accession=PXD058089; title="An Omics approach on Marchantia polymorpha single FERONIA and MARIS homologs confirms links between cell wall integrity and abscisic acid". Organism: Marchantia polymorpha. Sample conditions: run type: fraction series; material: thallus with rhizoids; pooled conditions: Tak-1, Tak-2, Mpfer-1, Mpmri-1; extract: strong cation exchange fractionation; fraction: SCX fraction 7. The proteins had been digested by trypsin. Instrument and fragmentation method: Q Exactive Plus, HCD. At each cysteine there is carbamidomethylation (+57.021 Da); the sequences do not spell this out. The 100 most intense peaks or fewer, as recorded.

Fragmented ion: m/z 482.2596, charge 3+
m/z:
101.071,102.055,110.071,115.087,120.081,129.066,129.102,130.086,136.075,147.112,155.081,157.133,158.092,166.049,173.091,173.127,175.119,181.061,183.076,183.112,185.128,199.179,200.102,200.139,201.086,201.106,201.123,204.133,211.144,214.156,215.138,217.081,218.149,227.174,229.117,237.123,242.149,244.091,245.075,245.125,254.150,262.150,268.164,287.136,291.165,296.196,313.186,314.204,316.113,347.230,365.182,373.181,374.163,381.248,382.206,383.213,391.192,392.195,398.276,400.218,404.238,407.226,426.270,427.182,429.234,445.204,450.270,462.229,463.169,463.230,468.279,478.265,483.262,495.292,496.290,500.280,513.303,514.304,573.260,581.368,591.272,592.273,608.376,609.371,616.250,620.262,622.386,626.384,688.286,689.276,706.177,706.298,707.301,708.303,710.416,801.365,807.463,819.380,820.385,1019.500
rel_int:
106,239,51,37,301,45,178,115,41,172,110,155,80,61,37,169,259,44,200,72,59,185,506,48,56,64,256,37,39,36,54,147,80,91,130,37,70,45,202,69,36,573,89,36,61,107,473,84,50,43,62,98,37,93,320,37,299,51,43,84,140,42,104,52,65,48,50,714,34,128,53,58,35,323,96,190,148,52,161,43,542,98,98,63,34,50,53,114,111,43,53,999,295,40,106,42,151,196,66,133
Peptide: AQLISLLDEAESR
Certainty: very strong
Elemental formula: C61H105N17O23
Theoretical neutral mass: 1443.7569 Da
Neutral mass: 1443.757 Da
Fragment assignments:
175.119  y1
262.150  y2
391.192  y3
462.229  y4
591.272  y5
706.298  y6
819.380  y7
1019.500  y9
200.102  b2
313.186  b3
426.270  b4
513.303  b5
626.384  b6
158.092  y1-NH3
245.125  y2-NH3
373.181  y3-H2O
374.163  y3-NH3
445.204  y4-NH3
573.260  y5-H2O
287.136  y5-H2O++
688.286  y6-H2O
689.276  y6-NH3
801.365  y7-H2O
183.076  b2-NH3
495.292  b5-H2O
608.376  b6-H2O
398.276  a4
173.091  int. EA-CO
173.127  int. IS-CO
183.112  int. IS-H2O
199.179  int. LI-CO
201.086  int. EA
201.123  int. IS
214.156  int. QL-CO
217.081  int. ES
227.174  int. LI
229.117  int. LD
242.149  int. QL
245.075  int. DE
296.196  int. LIS-H2O
314.204  int. LIS
316.113  int. DEA
429.234  int. SLLD
101.071  imm Q
102.055  imm E
201.106  b2 iso1
392.195  y3 iso1
463.230  y4 iso1
496.290  b5-H2O iso1
514.304  b5 iso1
592.273  y5 iso1
707.301  y6 iso1
708.303  y6 iso2
820.385  y7 iso1